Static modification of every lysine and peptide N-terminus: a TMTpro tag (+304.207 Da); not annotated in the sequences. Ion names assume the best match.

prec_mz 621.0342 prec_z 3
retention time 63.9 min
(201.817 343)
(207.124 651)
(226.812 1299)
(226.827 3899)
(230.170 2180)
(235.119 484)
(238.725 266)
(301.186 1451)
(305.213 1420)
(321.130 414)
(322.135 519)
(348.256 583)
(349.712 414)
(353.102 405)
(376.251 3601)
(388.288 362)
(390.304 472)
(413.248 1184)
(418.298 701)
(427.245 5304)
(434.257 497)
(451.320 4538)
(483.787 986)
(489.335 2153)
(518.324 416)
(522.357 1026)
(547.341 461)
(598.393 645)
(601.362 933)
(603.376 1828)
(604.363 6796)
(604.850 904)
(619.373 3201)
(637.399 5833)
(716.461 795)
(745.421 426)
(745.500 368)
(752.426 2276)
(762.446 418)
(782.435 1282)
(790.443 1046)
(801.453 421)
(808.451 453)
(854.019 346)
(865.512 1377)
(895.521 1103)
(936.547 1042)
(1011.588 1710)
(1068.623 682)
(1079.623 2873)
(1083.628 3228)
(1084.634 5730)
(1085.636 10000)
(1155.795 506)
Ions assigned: 451.320 -> y1 +K | 522.357 -> y2 +A | 782.435 -> y4 +EM | 895.521 -> y5 +I | 518.324 -> b2 +NV | 619.373 -> b3 +T | 427.245 -> b5++ +PH | 483.787 -> b6++ +I | 604.850 -> b8++ +IE | 601.362 -> b3-H2O | 305.213 -> intact tag
Possible sequences:
1. NVTPHIIEMAK: very strong, 99%
Modified residues: only the fixed ones; Formula: C71[13C]14H143N17[15N]4O22S; Theoretical neutral mass: 1860.0788 Da; Error: +1.0 ppm; Explained intensity: 23%; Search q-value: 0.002; Observed mass: 1860.081 Da; Order not fixed by the main ion series: N1-V2, P4-H5

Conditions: Proteins were digested with trypsin. Spectrometer: Orbitrap Fusion Lumos.